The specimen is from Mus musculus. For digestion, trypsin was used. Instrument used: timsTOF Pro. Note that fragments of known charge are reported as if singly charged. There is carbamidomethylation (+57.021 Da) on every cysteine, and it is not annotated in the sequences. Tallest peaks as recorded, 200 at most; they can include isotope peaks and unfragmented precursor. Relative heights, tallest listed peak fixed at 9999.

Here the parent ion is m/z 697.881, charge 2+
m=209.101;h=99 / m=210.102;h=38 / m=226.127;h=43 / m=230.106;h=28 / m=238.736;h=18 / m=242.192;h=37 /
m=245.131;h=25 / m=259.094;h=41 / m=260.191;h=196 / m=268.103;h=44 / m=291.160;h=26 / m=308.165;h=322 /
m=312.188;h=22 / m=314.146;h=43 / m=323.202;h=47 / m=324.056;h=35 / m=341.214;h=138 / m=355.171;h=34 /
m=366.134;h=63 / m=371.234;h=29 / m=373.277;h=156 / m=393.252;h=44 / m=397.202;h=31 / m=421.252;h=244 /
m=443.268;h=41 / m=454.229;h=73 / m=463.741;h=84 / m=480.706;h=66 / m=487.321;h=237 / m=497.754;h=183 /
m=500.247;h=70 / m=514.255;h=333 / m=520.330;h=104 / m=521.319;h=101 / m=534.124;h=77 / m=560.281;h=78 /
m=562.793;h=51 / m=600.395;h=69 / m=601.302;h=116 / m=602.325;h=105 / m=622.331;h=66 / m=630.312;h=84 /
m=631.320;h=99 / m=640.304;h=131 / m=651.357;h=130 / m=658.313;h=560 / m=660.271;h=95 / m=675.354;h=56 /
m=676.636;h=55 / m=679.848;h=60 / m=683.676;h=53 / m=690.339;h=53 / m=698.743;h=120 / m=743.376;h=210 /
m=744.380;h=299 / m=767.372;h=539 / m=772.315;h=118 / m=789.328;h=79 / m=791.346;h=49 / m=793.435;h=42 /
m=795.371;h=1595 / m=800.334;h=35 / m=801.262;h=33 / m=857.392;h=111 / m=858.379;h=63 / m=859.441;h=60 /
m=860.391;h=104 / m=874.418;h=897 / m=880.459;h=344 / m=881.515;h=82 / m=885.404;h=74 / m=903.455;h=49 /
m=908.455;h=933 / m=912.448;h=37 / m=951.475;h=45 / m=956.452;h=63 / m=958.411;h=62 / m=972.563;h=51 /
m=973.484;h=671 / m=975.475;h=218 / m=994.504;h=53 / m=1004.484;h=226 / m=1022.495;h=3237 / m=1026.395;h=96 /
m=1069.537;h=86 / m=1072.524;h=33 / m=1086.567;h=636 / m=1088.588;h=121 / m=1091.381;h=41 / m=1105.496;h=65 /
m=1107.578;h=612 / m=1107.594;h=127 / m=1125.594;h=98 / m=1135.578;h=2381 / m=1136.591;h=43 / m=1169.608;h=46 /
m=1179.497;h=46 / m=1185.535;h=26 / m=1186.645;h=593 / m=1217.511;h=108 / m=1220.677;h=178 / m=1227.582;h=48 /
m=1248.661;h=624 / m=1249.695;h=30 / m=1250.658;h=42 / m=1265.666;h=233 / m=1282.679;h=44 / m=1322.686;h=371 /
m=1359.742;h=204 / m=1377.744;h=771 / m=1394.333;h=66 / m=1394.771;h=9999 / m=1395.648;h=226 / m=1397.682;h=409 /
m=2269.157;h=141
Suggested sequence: IREDGSHINIIK (prob. 0.90)
Modified residues: none
Intensity explained: 66%
From protein: Serine protease inhibitor Kazal-type 2 (Spink2, Q8BMY7)
Protein's organism: Mus musculus
Neutral mass: 1393.747 Da
Peak labels:
- a2, 242.192
- internal INI, 341.214
- a3, 371.234
- y3, 373.277
- y4, 487.321
- b4, 514.255
- a6, 630.312
- b6-18, 640.304
- b6, 658.313
- a7, 767.372
- b7, 795.371
- a8, 880.459
- y8, 881.515
- b8, 908.455
- a9, 994.504
- b9-18, 1004.484
- b9, 1022.495
- y10-18, 1107.578
- y10, 1125.594
- b10, 1135.578
- b10+i, 1136.591
- b11, 1248.661
- precursor, 1394.771